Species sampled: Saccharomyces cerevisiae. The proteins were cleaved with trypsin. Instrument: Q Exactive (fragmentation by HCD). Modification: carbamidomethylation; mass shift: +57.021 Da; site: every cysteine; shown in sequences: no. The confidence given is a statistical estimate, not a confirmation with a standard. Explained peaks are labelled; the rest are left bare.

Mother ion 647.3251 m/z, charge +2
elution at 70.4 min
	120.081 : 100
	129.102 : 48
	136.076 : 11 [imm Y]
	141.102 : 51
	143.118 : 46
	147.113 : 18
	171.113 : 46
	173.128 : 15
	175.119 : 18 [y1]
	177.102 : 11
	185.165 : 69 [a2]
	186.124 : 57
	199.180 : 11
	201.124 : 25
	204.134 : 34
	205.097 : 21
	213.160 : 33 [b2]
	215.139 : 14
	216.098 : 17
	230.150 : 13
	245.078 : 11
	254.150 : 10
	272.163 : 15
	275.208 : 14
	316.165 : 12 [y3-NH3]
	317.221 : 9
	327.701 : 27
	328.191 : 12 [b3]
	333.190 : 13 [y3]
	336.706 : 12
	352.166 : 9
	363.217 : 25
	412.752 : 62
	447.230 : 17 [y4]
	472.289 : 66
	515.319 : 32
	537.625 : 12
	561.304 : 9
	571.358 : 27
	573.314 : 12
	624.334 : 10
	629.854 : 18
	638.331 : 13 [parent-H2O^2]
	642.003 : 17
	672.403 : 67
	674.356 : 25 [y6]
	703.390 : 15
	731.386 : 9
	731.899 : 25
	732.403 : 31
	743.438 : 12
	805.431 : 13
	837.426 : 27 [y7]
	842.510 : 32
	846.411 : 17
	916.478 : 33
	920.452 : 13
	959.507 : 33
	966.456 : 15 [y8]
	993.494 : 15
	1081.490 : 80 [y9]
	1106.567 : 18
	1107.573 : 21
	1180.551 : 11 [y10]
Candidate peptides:
1. IVDEYNINASR | 99%
Mods: none
Chemical formula: C55H88N16O20
Precursor error: -0.3 ppm
Intensity explained: 22%
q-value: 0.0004
Protein match: Origin recognition complex subunit 6 (ORC6, P38826)
Location: 302-312
Measured neutral mass: 1292.636 Da